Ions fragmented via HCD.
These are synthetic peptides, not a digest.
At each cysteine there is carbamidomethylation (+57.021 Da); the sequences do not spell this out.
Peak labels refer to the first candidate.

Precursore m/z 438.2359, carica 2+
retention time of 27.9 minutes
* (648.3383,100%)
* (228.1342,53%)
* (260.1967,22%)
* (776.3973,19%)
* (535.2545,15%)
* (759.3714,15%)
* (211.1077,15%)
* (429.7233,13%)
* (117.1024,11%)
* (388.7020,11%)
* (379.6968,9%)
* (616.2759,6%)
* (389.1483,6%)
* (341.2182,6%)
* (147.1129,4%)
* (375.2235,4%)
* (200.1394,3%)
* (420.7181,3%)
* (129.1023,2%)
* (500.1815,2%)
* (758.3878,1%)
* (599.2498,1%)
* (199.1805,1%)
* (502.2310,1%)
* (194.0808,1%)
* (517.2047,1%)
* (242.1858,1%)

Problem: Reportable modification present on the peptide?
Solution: No, there is none to report.

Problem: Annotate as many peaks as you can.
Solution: 147.1129 -> y1 +K; 260.1967 -> y2 +L; 375.2235 -> y3 +D; 535.2545 -> y4 +C; 648.3383 -> y5 +L; 776.3973 -> y6 +Q; 388.7020 -> y6 2+; 228.1342 -> b2 +VQ; 341.2182 -> b3 +L; 616.2759 -> b5 +CD; 129.1023 -> y1-H2O; 242.1858 -> y2-H2O; 758.3878 -> y6-H2O; 759.3714 -> y6-NH3; 379.6968 -> y6-H2O 2+; 211.1077 -> b2-NH3; 599.2498 -> b5-NH3; 200.1394 -> a2; 429.7233 -> precursor-NH3 2+; 389.1483 -> int LCD; 502.2310 -> int LCDL; 517.2047 -> int QLCD

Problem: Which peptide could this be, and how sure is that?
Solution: VQLCDLK (confident, 99%)